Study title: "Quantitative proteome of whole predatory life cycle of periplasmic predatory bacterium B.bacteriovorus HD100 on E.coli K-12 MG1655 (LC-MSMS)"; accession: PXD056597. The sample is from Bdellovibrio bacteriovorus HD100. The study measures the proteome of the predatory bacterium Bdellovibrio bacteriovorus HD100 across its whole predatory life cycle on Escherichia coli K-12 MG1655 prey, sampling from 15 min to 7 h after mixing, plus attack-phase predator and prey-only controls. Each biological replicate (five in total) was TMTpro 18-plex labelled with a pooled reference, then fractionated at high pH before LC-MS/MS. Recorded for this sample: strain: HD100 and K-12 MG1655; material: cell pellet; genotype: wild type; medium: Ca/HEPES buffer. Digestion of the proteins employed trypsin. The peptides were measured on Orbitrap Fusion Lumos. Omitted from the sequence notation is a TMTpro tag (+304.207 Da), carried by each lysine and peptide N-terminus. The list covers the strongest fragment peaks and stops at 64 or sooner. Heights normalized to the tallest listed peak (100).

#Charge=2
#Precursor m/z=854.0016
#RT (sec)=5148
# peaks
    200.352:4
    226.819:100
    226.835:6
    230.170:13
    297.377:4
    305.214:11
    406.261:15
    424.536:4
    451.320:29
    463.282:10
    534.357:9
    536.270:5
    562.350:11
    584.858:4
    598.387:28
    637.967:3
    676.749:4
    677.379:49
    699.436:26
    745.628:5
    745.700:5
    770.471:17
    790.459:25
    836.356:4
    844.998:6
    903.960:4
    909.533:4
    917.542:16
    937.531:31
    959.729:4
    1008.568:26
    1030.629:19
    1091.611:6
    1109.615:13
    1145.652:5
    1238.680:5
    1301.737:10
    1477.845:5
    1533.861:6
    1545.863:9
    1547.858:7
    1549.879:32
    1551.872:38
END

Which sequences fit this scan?
TGVDLFATFK
Estimated probability: 99%
Other possibilities: -

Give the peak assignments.
m/z 451.320: y1 +K
m/z 598.387: y2 +F
m/z 699.436: y3 +T
m/z 770.471: y4 +A
m/z 917.542: y5 +F
m/z 1030.629: y6 +L
m/z 1145.652: y7 +D
m/z 1301.737: y9 +GV
m/z 406.261: b1 +T
m/z 463.282: b2 +G
m/z 562.350: b3 +V
m/z 677.379: b4 +D
m/z 790.459: b5 +L
m/z 937.531: b6 +F
m/z 1008.568: b7 +A
m/z 1109.615: b8 +T
m/z 1091.611: b8-H2O
m/z 1238.680: b9-H2O
m/z 534.357: a3
m/z 909.533: a6
m/z 844.998: prec-H2O^2
m/z 305.214: intact tag